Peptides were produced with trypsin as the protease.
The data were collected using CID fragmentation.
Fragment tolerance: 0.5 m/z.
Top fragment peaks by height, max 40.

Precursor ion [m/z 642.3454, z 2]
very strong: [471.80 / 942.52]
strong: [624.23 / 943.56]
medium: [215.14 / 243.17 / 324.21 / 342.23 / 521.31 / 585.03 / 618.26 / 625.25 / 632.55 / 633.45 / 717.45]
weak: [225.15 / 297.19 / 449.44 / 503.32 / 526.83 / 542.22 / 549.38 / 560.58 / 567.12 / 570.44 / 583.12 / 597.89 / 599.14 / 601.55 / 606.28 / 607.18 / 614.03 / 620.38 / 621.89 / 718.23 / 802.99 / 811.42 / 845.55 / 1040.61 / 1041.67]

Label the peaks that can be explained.
503.32  y5
618.26  y6 +D
717.45  y7 +V
845.55  y9 +GA
942.52  y10 +P
471.80  y10(2+)
521.31  y11(2+) +V
243.17  b2 +EL
342.23  b3 +V
225.15  b2-18
324.21  b3-18
549.38  b6-18
215.14  a2
943.56  y10 M+1

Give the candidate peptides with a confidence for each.
* ELVPGAVDGAVEK, confident

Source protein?
Desulfoferrodoxin (SAMN02745229_01306, A0A1M5XSY4, Butyrivibrio fibrisolvens), residues 32 to 44.

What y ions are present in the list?
y5, y6, y7, y9, y10 and y11.